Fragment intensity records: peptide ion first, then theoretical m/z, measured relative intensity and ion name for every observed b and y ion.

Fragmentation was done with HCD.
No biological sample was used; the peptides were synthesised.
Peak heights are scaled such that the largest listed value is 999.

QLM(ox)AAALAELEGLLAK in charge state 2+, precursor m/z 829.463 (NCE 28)
1127.667: 999 = y(11), 943.546: 846 = y(9)
1269.741: 384 = y(13), 1198.704: 377 = y(12)
872.509: 373 = y(8), 242.150: 345 = b(2)
765.434: 286 = y(15)(2+), 1416.777: 270 = y(14)
147.113: 265 = y(1), 389.185: 189 = b(3)
531.260: 183 = b(5), 915.460: 174 = b(9)
331.234: 150 = y(3)

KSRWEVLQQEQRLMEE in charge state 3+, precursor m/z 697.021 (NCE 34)
148.060: 999 = y(1), 786.426: 411 = b(6)
687.357: 357 = b(5), 450.259: 299 = b(7)(2+)
1062.488: 291 = y(8), 784.918: 284 = b(12)(2+)
934.430: 284 = y(7), 805.387: 271 = y(6)
393.716: 263 = b(6)(2+), 899.510: 246 = b(7)
514.288: 225 = b(8)(2+), 906.981: 223 = b(14)(2+)
841.460: 178 = b(13)(2+), 677.329: 149 = y(5)
277.103: 133 = y(2), 344.182: 132 = b(5)(2+)
578.317: 126 = b(9)(2+), 1027.568: 122 = b(8)
1190.547: 90 = y(9), 372.235: 76 = b(3)
216.134: 38 = b(2)

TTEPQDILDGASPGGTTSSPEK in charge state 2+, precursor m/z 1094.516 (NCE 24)
928.947: 999 = y(19)(2+), 960.463: 556 = y(10)
1047.495: 370 = y(11), 1403.665: 328 = y(15)
1175.554: 281 = y(13), 1290.581: 269 = y(14)
785.368: 179 = b(7), 373.208: 138 = y(3)
1228.569: 132 = b(12), 1141.537: 103 = b(11)
898.452: 97 = b(8), 993.469: 78 = y(20)(2+)
1013.479: 72 = b(9), 1516.749: 67 = y(16)
672.284: 63 = b(6), 1118.532: 54 = y(12)
460.240: 52 = y(4), 880.421: 48 = y(18)(2+)
1631.776: 39 = y(17), 806.389: 38 = y(8)
1856.887: 33 = y(19), 648.320: 31 = y(6)
547.272: 30 = y(5), 1070.500: 29 = b(10)
557.257: 25 = b(5), 863.411: 25 = y(9)
749.368: 24 = y(7), 1815.824: 18 = b(19)
203.103: 15 = b(2)

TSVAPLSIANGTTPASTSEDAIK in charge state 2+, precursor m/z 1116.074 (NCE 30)
1018.505: 999 = y(10), 1277.622: 735 = y(13)
288.155: 545 = b(3), 359.193: 391 = b(4)
1119.553: 307 = y(11), 850.415: 269 = y(8)
662.336: 217 = y(6), 763.383: 187 = y(7)
1220.600: 184 = y(12), 189.087: 160 = b(2)
446.261: 154 = y(4), 456.245: 133 = b(5)
147.113: 121 = y(1), 569.329: 110 = b(6)
656.361: 102 = b(7), 1462.702: 102 = y(15)
331.234: 99 = y(3), 1391.665: 89 = y(14)
260.197: 87 = y(2), 840.483: 48 = b(9)
769.445: 45 = b(8), 921.452: 40 = y(9)

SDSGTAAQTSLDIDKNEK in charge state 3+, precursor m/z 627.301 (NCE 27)
839.418: 999 = y(16)(2+), 203.066: 489 = b(2)
716.868: 445 = y(13)(2+), 795.902: 436 = y(15)(2+)
681.349: 341 = y(12)(2+), 767.391: 288 = y(14)(2+)
645.830: 98 = y(11)(2+), 1162.595: 97 = y(10)
861.431: 87 = y(7), 1061.547: 86 = y(9)
581.801: 82 = y(10)(2+), 290.098: 81 = b(3)
896.932: 80 = y(17)(2+), 974.515: 51 = y(8)
147.113: 49 = y(1), 633.320: 47 = y(5)
518.293: 40 = y(4), 373.706: 40 = y(6)(2+)
746.404: 35 = y(6), 390.198: 32 = y(3)
1290.654: 27 = y(11), 448.167: 23 = b(5)
531.277: 22 = y(9)(2+), 431.219: 16 = y(7)(2+)
519.205: 16 = b(6)

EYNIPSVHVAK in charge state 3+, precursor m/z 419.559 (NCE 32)
369.219: 999 = y(7)(2+), 737.430: 555 = y(7)
640.378: 547 = y(6), 454.277: 228 = y(4)
147.113: 194 = y(1), 218.150: 165 = y(2)
553.346: 164 = y(5), 317.218: 122 = y(3)
320.692: 81 = y(6)(2+), 159.113: 69 = y(3)(2+)
293.113: 50 = b(2), 227.642: 37 = y(4)(2+)
407.156: 35 = b(3), 425.761: 26 = y(8)(2+)

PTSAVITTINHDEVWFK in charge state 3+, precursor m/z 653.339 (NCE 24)
880.454: 999 = y(15)(2+), 930.978: 532 = y(16)(2+)
199.108: 335 = b(2), 751.886: 335 = y(12)(2+)
801.420: 319 = y(13)(2+), 644.820: 266 = y(10)(2+)
836.938: 191 = y(14)(2+), 695.344: 186 = y(11)(2+)
147.113: 145 = y(1), 456.245: 129 = b(5)
357.177: 104 = b(4), 294.181: 99 = y(2)
1074.500: 98 = y(8), 480.261: 75 = y(3)
537.754: 69 = y(8)(2+), 960.457: 66 = y(7)
823.398: 63 = y(6), 906.452: 60 = b(16)(2+)
708.372: 52 = y(5), 690.344: 51 = b(13)(2+)
480.732: 48 = y(7)(2+), 1389.680: 44 = y(11)
625.822: 42 = b(12)(2+), 286.140: 39 = b(3)

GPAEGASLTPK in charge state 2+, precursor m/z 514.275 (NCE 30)
155.081: 999 = b(2), 673.388: 948 = y(7)
873.468: 810 = y(9), 244.166: 790 = y(2)
226.119: 767 = b(3), 802.430: 726 = y(8)
147.113: 422 = y(1), 485.764: 367 = y(10)(2+)
355.161: 306 = b(4), 345.213: 214 = y(3)
616.366: 178 = y(6), 545.329: 95 = y(5)

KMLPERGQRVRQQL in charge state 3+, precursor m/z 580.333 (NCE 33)
683.887: 999 = y(11)(2+), 570.839: 945 = y(9)(2+)
740.420: 901 = b(12)(2+), 740.429: 901 = y(12)(2+)
805.949: 806 = y(13)(2+), 676.391: 514 = b(11)(2+)
599.322: 262 = b(5), 373.227: 218 = b(3)
548.806: 199 = b(9)(2+), 132.102: 194 = y(1)
643.389: 181 = y(5), 260.143: 96 = b(2)
755.423: 93 = b(6)

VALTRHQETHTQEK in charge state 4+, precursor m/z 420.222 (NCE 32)
526.938: 999 = y(13)(3+), 697.842: 771 = y(11)(2+)
503.259: 726 = y(12)(3+), 505.262: 466 = y(4)
171.113: 438 = b(2), 147.113: 420 = y(1)
642.321: 318 = y(5), 743.368: 282 = y(6)
754.384: 230 = y(12)(2+), 465.564: 197 = y(11)(3+)
372.188: 185 = y(6)(2+), 872.411: 167 = y(7)
321.664: 160 = y(5)(2+), 276.155: 160 = y(2)
404.214: 118 = y(3), 569.268: 59 = y(9)(2+)
647.318: 55 = y(10)(2+), 500.738: 40 = y(8)(2+)

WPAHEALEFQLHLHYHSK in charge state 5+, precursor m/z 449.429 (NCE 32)
371.204: 999 = y(3), 671.326: 968 = y(5)
234.145: 839 = y(2), 784.410: 777 = y(6)
461.238: 719 = y(7)(2+), 147.113: 716 = y(1)
655.344: 666 = y(10)(2+), 921.469: 570 = y(7)
534.267: 558 = y(4), 517.780: 482 = y(8)(2+)
719.865: 318 = y(11)(2+), 267.637: 140 = y(4)(2+)
776.407: 139 = y(12)(2+), 581.809: 95 = y(9)(2+)
392.709: 90 = y(6)(2+), 1034.553: 88 = y(8)